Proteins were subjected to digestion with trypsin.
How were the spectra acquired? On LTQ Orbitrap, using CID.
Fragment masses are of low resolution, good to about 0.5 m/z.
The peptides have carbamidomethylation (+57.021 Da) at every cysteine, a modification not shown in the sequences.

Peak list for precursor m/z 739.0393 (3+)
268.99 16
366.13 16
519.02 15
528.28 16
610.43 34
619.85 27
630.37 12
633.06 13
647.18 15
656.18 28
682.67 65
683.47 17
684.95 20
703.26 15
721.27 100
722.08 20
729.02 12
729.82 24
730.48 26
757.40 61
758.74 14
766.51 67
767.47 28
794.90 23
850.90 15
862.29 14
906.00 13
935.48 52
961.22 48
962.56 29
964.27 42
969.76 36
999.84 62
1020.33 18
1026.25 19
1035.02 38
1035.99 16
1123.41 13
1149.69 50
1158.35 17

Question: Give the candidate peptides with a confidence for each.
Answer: LRADQVPAQSGMGFFYTGAAK, probability 99%

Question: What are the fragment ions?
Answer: 610.43 = y6+ | 682.67 = y13++ | 729.82 = b14++ | 757.40 = y7+ | 935.48 = b17++ | 962.56 = b9-NH3+ | 964.27 = b18++ | 999.84 = b19++ | 1026.25 = b20-H2O++ | 1035.02 = b20++ | 1149.69 = y11+

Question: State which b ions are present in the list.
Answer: b14, b17, b18, b19 and b20.

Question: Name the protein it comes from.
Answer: glycine--tRNA ligase (Amuc_1774, B2UMN6), residues 104 to 124.